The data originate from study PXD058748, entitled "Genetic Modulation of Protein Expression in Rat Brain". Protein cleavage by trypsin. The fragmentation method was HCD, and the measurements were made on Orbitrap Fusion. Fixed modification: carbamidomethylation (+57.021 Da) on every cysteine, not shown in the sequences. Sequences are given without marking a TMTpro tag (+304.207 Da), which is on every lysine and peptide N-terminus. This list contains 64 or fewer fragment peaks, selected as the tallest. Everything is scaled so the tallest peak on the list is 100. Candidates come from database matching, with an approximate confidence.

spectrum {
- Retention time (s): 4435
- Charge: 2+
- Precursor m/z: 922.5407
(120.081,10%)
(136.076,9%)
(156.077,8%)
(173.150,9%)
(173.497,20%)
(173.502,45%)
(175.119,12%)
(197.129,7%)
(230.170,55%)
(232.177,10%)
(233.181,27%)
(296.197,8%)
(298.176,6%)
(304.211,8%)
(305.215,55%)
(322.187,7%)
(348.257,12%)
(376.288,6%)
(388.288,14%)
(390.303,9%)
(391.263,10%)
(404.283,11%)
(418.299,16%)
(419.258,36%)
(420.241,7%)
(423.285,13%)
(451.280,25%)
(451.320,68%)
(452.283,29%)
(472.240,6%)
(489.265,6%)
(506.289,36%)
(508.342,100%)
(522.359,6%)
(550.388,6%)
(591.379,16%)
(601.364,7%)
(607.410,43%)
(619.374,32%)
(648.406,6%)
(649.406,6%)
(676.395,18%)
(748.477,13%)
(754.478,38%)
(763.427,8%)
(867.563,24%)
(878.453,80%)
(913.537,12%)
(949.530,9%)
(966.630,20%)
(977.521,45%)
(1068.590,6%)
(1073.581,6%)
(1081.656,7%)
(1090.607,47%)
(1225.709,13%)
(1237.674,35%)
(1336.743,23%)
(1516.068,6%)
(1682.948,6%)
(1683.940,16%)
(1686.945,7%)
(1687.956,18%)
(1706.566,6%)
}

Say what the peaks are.
- y1, 451.32
- y2, 508.34
- y3, 607.41
- y4, 754.48
- y5, 867.56
- y6, 966.63
- y7, 1081.66
- y9, 1225.71
- b1, 419.26
- b2, 506.29
- b3, 619.37
- b4, 676.40
- b5, 763.43
- b6, 878.45
- b7, 977.52
- b8, 1090.61
- b9, 1237.67
- b10, 1336.74
- b2-NH3, 489.27
- b3-H2O, 601.36
- b8-NH3, 1073.58
- a1, 391.26
- a3, 591.38
- a7, 949.53
- precursor-H2O^2, 913.54
- F immonium, 120.08
- cleaved tag, 305.22

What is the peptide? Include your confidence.
NSLGSDVLFVGK (prob. 99%)

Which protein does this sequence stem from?
5'-3' exoribonuclease (Xrn2, A6K799), residues 677 to 688; number of other genes with the same peptide: 1.

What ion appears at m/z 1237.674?
The peak at m/z 1237.674 comes from b9, that is, the first 9 residues (NSLGSDVLF), charge 1+.

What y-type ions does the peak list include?
y1, y2, y3, y4, y5, y6, y7 and y9.